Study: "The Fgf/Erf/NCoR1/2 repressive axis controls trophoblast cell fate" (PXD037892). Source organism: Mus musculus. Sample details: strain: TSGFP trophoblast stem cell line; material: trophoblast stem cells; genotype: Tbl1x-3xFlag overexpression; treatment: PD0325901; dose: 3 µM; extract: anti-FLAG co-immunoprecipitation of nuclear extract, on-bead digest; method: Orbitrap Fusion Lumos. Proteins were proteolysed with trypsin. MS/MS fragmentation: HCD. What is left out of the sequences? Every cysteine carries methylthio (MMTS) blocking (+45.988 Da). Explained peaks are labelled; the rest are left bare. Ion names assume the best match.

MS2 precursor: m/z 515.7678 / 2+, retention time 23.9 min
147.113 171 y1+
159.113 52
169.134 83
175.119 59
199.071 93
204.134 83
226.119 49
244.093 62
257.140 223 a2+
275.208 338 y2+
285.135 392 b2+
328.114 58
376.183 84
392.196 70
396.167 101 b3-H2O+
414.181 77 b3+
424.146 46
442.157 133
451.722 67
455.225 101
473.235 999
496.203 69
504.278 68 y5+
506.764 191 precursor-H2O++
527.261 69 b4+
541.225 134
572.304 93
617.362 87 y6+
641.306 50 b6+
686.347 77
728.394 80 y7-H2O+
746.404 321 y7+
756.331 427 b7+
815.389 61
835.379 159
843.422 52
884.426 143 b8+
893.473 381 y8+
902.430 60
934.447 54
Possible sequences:
#1 HFELGGDKK [almost certain, 99%]
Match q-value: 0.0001
Probably co-isolated: ESENVPGDGK (2+), giving 204.134 [y2+], 376.183 [y4+], 473.235 [y5+], 572.304 [y6+], 686.347 [y7+], 815.389 [y8+]